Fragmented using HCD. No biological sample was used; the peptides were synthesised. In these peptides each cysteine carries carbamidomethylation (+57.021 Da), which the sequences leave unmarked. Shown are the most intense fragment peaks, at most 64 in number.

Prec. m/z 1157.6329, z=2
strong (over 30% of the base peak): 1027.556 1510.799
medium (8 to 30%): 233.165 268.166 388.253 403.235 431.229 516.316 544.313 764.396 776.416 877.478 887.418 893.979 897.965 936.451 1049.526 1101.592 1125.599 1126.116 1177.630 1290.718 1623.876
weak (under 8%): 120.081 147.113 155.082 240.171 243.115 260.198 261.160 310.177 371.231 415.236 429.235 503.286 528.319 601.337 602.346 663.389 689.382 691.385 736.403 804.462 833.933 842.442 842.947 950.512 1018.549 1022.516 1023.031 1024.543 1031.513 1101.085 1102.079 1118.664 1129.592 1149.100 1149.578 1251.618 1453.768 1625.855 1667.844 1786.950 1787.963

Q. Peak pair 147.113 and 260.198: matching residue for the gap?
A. With a residue mass of 113.084, leucine or isoleucine (L/I) matches the gap of 113.085.

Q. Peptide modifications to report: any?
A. Modifications to report: none.

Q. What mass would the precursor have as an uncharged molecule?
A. 2313.251 Da; that is (m/z − 1.00728) times 2.

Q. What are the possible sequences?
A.
  LFPGLYLGYLKLCSSVDQIK | 99%

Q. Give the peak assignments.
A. y18 2+ at 1027.556, y13 at 1510.799, int PGL at 268.166, int PGLY at 431.229, y9 at 1049.526, int PGLYL at 544.313, y10 at 1177.630, y14 at 1623.876, y19 2+ iso1 at 1101.592, a2 at 233.165, y11 at 1290.718, y8 at 936.451, y15 2+ at 893.979, y3 at 388.253, b16-NH3 2+ at 897.965, y7 at 776.416, y12 at 1453.768, y4 at 503.286, y15 iso1 at 1787.963, precursor-NH3 2+ at 1149.100, b2 at 261.160, y2 at 260.198, int PG at 155.082, y19 2+ at 1101.085, b6 at 691.385, y18-H2O 2+ at 1018.549, y15 at 1786.950, a6 at 663.389, immonium F at 120.081, y3-NH3 at 371.231, y1 at 147.113, y9-H2O at 1031.513, b4 at 415.236, y5 at 602.346, y6 at 689.382, b5 at 528.319, y16 2+ at 950.512, b9 at 1024.543, b7 at 804.462, int PGLYLG at 601.337, b14 at 1625.855

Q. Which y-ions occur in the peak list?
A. y1, y2, y3, y4, y5, y6, y7, y8, y9, y10, y11, y12, y13, y14, y15, y16, y18 and y19.

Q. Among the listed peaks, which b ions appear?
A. b2, b4, b5, b6, b7, b9 and b14.

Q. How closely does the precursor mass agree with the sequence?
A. With a calculated m/z of 1157.6294, the error comes to +3.0 ppm.

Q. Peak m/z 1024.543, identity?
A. Ion: b9. m/z: 1024.543. Corresponds to the first 9 residues (LFPGLYLGY), charge 1+.